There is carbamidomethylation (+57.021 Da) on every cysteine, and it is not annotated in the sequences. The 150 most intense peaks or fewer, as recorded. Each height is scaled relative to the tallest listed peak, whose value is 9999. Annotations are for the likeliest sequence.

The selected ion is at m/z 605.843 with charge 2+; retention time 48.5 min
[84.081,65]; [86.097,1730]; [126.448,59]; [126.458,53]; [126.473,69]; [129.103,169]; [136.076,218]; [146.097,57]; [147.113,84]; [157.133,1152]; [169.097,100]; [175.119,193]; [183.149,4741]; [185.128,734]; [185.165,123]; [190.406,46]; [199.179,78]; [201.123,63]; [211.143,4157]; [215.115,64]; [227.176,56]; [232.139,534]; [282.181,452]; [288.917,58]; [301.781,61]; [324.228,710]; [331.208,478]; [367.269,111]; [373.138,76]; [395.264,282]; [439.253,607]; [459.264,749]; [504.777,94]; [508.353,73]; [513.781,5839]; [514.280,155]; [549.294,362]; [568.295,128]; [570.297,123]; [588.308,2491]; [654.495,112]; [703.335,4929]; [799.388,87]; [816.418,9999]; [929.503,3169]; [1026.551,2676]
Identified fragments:
86.10 L/I immonium
157.13 a2
169.10 AP internal
175.12 y1
183.15 PL-CO internal
185.13 b2
199.18 LL-CO internal
211.14 PL internal
215.12 y2-NH3
227.18 LL internal
232.14 y2
282.18 b3
324.23 PLL internal
331.21 y3
367.27 a4
395.26 b4
439.25 PLLD internal
459.26 y4
504.78 y9-H2O^2+
508.35 b5
513.78 y9^2+
514.28 y9^2+ isotope
549.29 y10^2+
568.30 PLLDE internal
570.30 y5-H2O
588.31 y5
703.34 y6
799.39 y7-NH3
816.42 y7
929.50 y8
1026.55 y9
Candidate: LAPLLDEQVGR (prob. 99%)
Modifications: none | Molecular formula: C53H91N15O17 | Theoretical neutral mass: 1209.6717 Da | Share of listed intensity explained: 97% | Source protein: USP domain-containing protein (SMACR_06496, A0A8S8ZJD6) | Protein positions: 238-248 | Taxon: Sordaria macrospora | Order not shown by the fragments: none

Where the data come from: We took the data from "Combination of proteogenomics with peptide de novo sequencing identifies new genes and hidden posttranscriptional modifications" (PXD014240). Sample: Sordaria macrospora. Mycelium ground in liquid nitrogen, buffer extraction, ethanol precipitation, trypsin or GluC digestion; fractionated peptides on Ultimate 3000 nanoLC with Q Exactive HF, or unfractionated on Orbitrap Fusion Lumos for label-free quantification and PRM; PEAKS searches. Experimental condition: strain: R19027 (wild type); genotype: wild type; genome: PRJNA391581; material: mycelium; time: 7 days; medium: BMM liquid medium; method: trypsin digestion, pH 8. Digestion protease: trypsin.